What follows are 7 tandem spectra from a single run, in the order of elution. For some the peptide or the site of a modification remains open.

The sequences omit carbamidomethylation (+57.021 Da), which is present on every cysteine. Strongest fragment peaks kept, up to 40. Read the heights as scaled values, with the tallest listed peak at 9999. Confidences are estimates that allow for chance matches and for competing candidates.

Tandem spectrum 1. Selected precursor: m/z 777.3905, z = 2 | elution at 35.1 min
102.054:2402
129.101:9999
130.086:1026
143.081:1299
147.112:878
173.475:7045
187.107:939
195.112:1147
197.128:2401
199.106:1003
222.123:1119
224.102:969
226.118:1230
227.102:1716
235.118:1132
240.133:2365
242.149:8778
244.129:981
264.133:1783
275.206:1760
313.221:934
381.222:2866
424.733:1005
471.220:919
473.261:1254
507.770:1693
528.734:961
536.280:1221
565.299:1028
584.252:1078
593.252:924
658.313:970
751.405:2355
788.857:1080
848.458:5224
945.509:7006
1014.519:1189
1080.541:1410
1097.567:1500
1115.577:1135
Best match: AAVVTS(ph)PPPTTAPHK
Confidence: 0.98
Chemical formula: C66H109N18O23P
Matched intensity: 58%
Source protein: Alpha-adducin (ADD1, P35611)
Location: 7-21
Matched peaks: 129.101 = y1-H2O+; 130.086 = y1-NH3+; 143.081 = b2+; 147.112 = y1+; 195.112 = PP internal; 199.106 = PT internal; 235.118 = PH internal; 242.149 = b3+; 381.222 = y3+; 424.733 = y8++; 473.261 = y9++; 507.770 = y10-H3PO4++; 536.280 = y5-NH3+; 565.299 = PPPTTA internal; 751.405 = y7+; 848.458 = y8+; 945.509 = y9+; 1115.577 = y11-H3PO4+

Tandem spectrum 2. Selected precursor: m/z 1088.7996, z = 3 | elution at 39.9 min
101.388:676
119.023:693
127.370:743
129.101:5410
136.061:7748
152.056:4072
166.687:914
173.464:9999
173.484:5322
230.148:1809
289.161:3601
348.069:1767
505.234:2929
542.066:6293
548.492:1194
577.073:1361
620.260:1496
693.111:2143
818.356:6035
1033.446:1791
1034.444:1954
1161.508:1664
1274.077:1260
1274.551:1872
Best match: TKEYVS(ph)NDAAQSDDEEKLQSQPTDTDGGR
Confidence: 0.40
Runners-up: TKEYVSNDAAQS(ph)DDEEKLQSQPTDTDGGR, 0.25; TKEY(ph)VSNDAAQSDDEEKLQSQPTDTDGGR, 0.20
Source protein: WD repeat-containing protein 44 (WDR44, Q5JSH3)
Location: 392-420
Matched peaks (top candidate): 230.148 = b2+; 289.161 = y3+; 505.234 = y5+; 620.260 = y6+; 818.356 = y8+; 1033.446 = y10+; 1034.444 = y10+ M+1; 1161.508 = y11+; 1274.077 = b23-H3PO4++

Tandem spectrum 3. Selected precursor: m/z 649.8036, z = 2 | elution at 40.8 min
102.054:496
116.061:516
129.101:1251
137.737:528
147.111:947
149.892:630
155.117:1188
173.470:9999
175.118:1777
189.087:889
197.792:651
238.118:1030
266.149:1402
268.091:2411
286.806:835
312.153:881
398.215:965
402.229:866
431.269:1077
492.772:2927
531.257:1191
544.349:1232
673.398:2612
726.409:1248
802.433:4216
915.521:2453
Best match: DTS(ph)LEELQKR
Confidence: 0.80
Runners-up: DT(ph)SLEELQKR, 0.15
Source protein: Stathmin-3 (STMN3, Q9NZ72)
Location: 79-88
Matched peaks (top candidate): 102.054 = immonium E; 175.118 = y1+; 189.087 = a2+; 431.269 = y3+; 492.772 = y8-H3PO4++; 544.349 = y4+; 673.398 = y5+; 802.433 = y6+; 915.521 = y7+

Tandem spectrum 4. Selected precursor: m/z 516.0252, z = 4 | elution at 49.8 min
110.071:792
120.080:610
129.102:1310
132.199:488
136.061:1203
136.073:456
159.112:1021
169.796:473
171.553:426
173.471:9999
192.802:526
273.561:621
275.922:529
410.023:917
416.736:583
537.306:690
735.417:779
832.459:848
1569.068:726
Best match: SVHSLISDFKDPPTAKYR
Confidence: 0.60
Matched peaks: 110.071 = immonium H; 120.080 = immonium F; 136.073 = immonium Y; 159.112 = a2+; 416.736 = y7++; 537.306 = y4+; 735.417 = y6+; 832.459 = y7+

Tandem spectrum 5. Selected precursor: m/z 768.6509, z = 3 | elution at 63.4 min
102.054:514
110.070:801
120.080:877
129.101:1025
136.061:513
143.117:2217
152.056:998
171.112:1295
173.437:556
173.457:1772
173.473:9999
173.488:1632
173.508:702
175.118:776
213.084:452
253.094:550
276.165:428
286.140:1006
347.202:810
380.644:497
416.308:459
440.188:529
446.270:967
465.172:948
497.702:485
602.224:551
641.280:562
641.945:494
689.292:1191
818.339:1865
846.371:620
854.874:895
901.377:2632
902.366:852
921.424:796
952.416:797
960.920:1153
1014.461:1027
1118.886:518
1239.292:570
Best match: VADPDHDHTGFLT(ph)EY(ph)VATR
Confidence: 0.95
Chemical formula: C94H140N26O38P2
Matched intensity: 44%
Source protein: Mitogen-activated protein kinase 1 (MAPK1, P28482)
Location: 173-191
Matched peaks: 102.054 = immonium E; 110.070 = immonium H; 120.080 = immonium F; 143.117 = a2+; 171.112 = b2+; 175.118 = y1+; 276.165 = y2+; 286.140 = b3+; 347.202 = y3+; 446.270 = y4+; 465.172 = DPDH internal; 602.224 = PDHDH internal; 689.292 = y5+; 818.339 = y6+; 854.874 = y14-H3PO4++; 901.377 = y7-H3PO4+; 960.920 = y16-H3PO4++; 1014.461 = y8-H3PO4+

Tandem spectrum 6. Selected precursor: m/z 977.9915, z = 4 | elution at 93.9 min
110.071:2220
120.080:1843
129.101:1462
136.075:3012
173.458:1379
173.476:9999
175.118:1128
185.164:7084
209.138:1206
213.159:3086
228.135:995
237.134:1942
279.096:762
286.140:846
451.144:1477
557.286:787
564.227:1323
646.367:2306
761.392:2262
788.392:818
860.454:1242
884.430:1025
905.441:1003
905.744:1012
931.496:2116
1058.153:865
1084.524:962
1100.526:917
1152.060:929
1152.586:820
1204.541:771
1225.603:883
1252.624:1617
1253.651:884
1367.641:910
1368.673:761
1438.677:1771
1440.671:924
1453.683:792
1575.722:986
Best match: VLGDYDIKVEQAEFSELNLVAHADGTYAVDMQVLR
Confidence: 0.90
Chemical formula: C173H270N44O57S
Matched intensity: 56%
Source protein: Synapsin-2 (SYN2, Q92777)
Location: 135-169
Matched peaks: 110.071 = immonium H; 120.080 = immonium F; 136.075 = immonium Y; 175.118 = y1+; 185.164 = a2+; 213.159 = b2+; 228.135 = LN internal; 279.096 = DY internal; 451.144 = GDYD internal; 646.367 = y5+; 761.392 = y6+; 788.392 = y14++; 860.454 = y7+; 905.441 = b25+++; 931.496 = y8+; 1252.624 = y11+; 1367.641 = y12+; 1438.677 = y13+; 1453.683 = y26++; 1575.722 = y14+

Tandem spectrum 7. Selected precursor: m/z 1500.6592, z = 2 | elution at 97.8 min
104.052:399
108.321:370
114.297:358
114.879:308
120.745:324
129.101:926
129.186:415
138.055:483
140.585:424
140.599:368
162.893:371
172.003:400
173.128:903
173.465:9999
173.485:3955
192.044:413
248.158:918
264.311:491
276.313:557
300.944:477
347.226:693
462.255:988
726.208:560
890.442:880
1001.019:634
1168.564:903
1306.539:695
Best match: S(ph)LMSS(ph)PEDLTKDFEELKAEEVDVTK
Confidence: 0.20
Runners-up: SLMS(ph)S(ph)PEDLTKDFEELKAEEVDVTK, 0.15; S(ph)LMS(ph)SPEDLTKDFEELKAEEVDVTK, 0.10; SLMSS(ph)PEDLT(ph)KDFEELKAEEVDVTK, 0.05
Matched peaks (top candidate): 104.052 = immonium M; 129.101 = y1-H2O+; 248.158 = y2+; 347.226 = y3+; 462.255 = y4+; 890.442 = y8+

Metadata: Species sampled: Homo sapiens. Conditions of this sample: material: brain, frontal cortex; hemisphere: left; extract: TiO2 phosphopeptide enrichment. The sample was digested using trypsin. The fragmentation method was HCD, and the measurements were made on Orbitrap Fusion.